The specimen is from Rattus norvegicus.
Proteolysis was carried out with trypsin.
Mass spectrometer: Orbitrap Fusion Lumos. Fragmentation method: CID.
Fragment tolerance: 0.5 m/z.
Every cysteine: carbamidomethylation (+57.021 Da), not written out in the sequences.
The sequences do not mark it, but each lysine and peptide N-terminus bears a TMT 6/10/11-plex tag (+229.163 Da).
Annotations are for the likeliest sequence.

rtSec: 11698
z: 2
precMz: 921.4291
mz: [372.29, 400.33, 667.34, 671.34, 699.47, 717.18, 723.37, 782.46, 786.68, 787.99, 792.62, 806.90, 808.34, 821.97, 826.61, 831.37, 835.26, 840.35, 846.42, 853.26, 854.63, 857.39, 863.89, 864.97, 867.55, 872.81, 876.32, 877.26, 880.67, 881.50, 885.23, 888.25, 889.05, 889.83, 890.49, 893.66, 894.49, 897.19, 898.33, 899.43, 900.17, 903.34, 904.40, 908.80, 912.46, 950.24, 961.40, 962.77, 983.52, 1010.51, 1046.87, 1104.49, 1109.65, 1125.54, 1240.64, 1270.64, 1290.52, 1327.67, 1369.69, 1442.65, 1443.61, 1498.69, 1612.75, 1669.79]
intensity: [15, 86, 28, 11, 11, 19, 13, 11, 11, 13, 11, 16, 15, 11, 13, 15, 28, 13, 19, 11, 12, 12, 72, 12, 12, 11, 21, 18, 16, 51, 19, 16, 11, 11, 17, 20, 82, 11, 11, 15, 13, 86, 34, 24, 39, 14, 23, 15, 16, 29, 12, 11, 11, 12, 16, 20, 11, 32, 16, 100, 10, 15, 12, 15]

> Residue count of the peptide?
17 residues in total.

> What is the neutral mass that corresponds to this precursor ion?
(m/z − 1.00728) × 2 = 1840.844 Da.

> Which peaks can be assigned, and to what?
717.18: y8
961.40: y10 +ED
1442.65: y15
400.33: b2 +GI
667.34: b5 +PGL
782.46: b6 +D
881.50: b7 +V
1010.51: b8 +E
1125.54: b9 +D
1240.64: b10 +D
1369.69: b11 +E
1498.69: b12 +E
1612.75: b14 +GG
1669.79: b15 +G
372.29: a2
912.46: parent-18^2
1443.61: y15 iso1

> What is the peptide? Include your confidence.
1. GIPGLDVEDDEEGGGGP | 0.99